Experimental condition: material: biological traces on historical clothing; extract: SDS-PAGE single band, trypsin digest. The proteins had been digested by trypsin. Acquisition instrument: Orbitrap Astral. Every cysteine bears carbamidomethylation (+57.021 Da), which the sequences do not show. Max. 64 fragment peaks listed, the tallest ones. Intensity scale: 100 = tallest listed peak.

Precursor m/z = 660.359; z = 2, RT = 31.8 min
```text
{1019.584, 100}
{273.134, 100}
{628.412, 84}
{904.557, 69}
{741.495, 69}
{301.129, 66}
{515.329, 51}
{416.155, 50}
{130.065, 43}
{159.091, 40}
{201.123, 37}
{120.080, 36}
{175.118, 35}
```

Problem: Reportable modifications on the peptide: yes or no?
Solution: No, none.

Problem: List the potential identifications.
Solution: NWDYLLVQLR
Probability: 99%
Not ruled out: none

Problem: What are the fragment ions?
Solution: 175.118 (y1) | 515.329 (y4) | 628.412 (y5) | 741.495 (y6) | 904.557 (y7) | 1019.584 (y8) | 301.129 (b2) | 416.155 (b3) | 273.134 (a2) | 159.091 (imm(W))

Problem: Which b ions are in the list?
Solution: b2 and b3.

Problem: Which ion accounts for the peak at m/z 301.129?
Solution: It is b2 at m/z 301.129: the first 2 residues (NW), charge 1+.

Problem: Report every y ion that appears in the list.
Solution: y1, y4, y5, y6, y7 and y8.